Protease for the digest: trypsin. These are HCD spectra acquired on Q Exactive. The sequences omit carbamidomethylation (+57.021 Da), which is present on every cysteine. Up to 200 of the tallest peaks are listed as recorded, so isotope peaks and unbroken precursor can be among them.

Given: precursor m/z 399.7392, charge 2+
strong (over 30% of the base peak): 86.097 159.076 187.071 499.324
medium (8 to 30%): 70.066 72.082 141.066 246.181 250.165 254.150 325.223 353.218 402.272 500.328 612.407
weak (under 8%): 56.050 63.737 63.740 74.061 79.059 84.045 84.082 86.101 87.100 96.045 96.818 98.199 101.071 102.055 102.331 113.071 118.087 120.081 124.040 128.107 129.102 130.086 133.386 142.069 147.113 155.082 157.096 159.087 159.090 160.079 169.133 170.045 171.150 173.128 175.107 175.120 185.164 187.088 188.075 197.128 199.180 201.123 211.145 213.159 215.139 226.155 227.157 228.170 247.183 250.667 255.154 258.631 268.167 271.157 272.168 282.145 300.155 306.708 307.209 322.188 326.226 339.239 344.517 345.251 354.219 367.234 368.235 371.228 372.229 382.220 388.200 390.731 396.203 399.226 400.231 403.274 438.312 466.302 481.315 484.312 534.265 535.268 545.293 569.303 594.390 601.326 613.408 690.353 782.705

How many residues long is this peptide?
It contains 8 residues.

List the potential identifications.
{"GELPGVVK": "very high, 99%"}

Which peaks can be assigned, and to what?
147.113 y1
246.181 y2
345.251 y3
402.272 y4
499.324 y5
250.165 y5(2+)
612.407 y6
306.708 y6(2+)
371.228 y7(2+)
187.071 b2
300.155 b3
129.102 y1-18
130.086 y1-17
228.170 y2-18
282.145 b3-18
159.076 a2
390.731 parent-18(2+)
155.082 PG internal
157.096 GV internal
211.145 LP internal
254.150 PGV internal
268.167 LPG internal
353.218 PGVV internal
367.234 LPGV internal
70.066 imm. P
72.082 imm. V
84.045 imm. E-18
84.082 imm. K-17
86.097 imm. L/I
102.055 imm. E
87.100 imm. L/I isotope
160.079 a2 isotope
188.075 b2 isotope
247.183 y2 isotope
250.667 y5(2+) isotope
255.154 PGV internal isotope
307.209 y6(2+) isotope
354.219 PGVV internal isotope
368.235 LPGV internal isotope
403.274 y4 isotope
500.328 y5 isotope
613.408 y6 isotope

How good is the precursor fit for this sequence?
Calculated m/z: 399.7396; error: -1.1 ppm.

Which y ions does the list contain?
y1, y2, y3, y4, y5, y6 and y7.